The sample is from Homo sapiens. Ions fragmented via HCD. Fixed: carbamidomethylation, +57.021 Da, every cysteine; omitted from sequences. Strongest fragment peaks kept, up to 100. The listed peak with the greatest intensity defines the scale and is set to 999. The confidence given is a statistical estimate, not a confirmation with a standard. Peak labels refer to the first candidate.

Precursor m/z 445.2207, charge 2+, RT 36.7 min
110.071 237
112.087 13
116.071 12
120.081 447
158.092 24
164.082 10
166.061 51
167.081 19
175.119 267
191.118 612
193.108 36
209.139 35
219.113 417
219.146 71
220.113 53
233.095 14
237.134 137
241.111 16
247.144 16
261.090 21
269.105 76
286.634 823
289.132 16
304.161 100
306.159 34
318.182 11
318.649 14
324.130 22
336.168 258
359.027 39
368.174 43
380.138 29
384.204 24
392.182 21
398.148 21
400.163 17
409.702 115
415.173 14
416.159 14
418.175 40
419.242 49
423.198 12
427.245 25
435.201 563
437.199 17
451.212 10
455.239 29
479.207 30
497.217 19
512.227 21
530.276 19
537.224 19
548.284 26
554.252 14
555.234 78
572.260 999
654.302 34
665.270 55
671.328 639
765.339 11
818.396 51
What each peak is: 110.07 immonium H, 112.09 immonium R-NH3, 120.08 immonium F, 158.09 y1-NH3, 175.12 y1, 191.12 a2, 209.14 VH-CO internal, 219.11 b2, 233.10 ME-CO internal, 237.13 VH internal, 241.11 HM-CO internal, 247.14 FV internal, 261.09 ME internal, 269.11 HM internal, 286.63 y4^2, 304.16 y2, 318.18 b3, 336.17 y5^2, 368.17 VHM internal, 380.14 HME-H2O internal, 384.20 FVH internal, 398.15 HME internal, 409.70 y6^2, 418.18 y3-NH3, 427.25 a4, 435.20 y3, 455.24 b4, 497.22 VHME internal, 554.25 y4-H2O, 555.23 y4-NH3, 572.26 y4, 654.30 y5-NH3, 671.33 y5, 818.40 y6
Putative peptide: AFVHMER, secure, 99%
Mods: none
Molecular formula: C39H60N12O10S
Calculated monoisotopic mass: 888.4276 Da
Matched intensity: 90%
Bond coverage: 6 of 6
Observed mass: 888.427 Da